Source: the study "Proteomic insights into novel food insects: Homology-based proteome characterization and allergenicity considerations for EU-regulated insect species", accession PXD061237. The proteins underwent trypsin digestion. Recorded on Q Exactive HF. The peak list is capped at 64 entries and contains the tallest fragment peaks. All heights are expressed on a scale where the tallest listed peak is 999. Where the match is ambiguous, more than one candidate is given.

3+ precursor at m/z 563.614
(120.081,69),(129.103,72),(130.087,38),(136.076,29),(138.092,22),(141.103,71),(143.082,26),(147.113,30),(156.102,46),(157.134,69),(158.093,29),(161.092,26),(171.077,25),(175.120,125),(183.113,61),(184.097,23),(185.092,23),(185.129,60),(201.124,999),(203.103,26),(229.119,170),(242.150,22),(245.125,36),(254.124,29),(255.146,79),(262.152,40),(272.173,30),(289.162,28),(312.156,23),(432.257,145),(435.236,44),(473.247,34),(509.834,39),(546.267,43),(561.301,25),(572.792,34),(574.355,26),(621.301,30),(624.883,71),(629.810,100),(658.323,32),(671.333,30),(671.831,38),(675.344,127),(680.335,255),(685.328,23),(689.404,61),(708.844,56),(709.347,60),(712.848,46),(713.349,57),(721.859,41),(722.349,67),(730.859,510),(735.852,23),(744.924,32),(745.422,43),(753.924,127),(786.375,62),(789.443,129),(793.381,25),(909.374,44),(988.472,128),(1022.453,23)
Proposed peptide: DLTTNRPTDNEGLSR (confidence 0.99)
PTMs: none
Formula: C67H113N23O28
Intensity explained: 62%
Source protein: Pro-phenoloxidase 2 (PPO2, C0LV92)
Protein positions: 565-579
Neutral mass: 1687.820 Da
Fragment ions:
(120.081,69) n/a,(129.103,72) n/a,(130.087,38) n/a,(136.076,29) n/a,(138.092,22) n/a,(141.103,71) n/a,(143.082,26) n/a,(147.113,30) n/a,(156.102,46) n/a,(157.134,69) n/a,(158.093,29) y1-NH3+,(161.092,26) n/a,(171.077,25) n/a,(175.120,125) y1+,(183.113,61) n/a,(184.097,23) n/a,(185.092,23) internal TT-H2O,(185.129,60) n/a,(201.124,999) a2+,(203.103,26) internal TT,(229.119,170) b2+,(242.150,22) n/a,(245.125,36) y2-NH3+,(254.124,29) n/a,(255.146,79) n/a,(262.152,40) y2+,(272.173,30) n/a,(289.162,28) n/a,(312.156,23) b3-H2O+,(432.257,145) y4+,(435.236,44) n/a,(473.247,34) internal TTNR,(509.834,39) n/a,(546.267,43) n/a,(561.301,25) y5+,(572.792,34) y10++,(574.355,26) n/a,(621.301,30) y11-NH3++,(624.883,71) n/a,(629.810,100) y11++,(658.323,32) y6-NH3+,(671.333,30) y12-H2O++,(671.831,38) y12-H2O++ isotope,(675.344,127) y6+,(680.335,255) y12++,(685.328,23) n/a,(689.404,61) n/a,(708.844,56) n/a,(709.347,60) n/a,(712.848,46) n/a,(713.349,57) n/a,(721.859,41) y13-H2O++,(722.349,67) y13-NH3++,(730.859,510) y13++,(735.852,23) n/a,(744.924,32) n/a,(745.422,43) n/a,(753.924,127) n/a,(786.375,62) n/a,(789.443,129) n/a,(793.381,25) n/a,(909.374,44) n/a,(988.472,128) y9+,(1022.453,23) n/a